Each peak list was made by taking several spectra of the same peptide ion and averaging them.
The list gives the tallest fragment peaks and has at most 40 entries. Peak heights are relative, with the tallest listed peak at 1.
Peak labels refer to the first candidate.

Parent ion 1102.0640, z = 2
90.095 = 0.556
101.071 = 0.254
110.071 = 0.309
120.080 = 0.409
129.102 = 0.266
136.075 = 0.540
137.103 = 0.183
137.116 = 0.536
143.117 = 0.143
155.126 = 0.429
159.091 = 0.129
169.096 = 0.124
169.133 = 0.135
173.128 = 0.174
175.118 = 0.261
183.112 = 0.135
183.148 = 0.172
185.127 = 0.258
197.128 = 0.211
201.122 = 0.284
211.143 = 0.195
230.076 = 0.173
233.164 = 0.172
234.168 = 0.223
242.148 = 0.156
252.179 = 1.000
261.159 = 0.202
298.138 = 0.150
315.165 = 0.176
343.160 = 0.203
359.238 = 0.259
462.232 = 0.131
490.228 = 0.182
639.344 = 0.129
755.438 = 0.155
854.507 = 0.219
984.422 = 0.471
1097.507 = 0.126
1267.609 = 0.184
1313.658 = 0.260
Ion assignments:
m/z 252.179: y2
m/z 137.116: y1-H2O
m/z 984.422: b9
m/z 155.126: y1
m/z 234.168: y2-H2O
m/z 1267.609: b12
m/z 1097.507: b10
ID: R(+10)SEESNGVDLLGIIDEDVPK(+8)
Confidence: 90%
Mods: a heavy SILAC label on R1 and a heavy SILAC label on K20; Chemical formula: C80[13C]12H153N19[15N]6O36; Backbone bonds with an ion: 5 of 19; Order not shown by the fragments: R1-D9, L11-G12, I13-V18

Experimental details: Species: Escherichia coli. The method of fragmentation was HCD.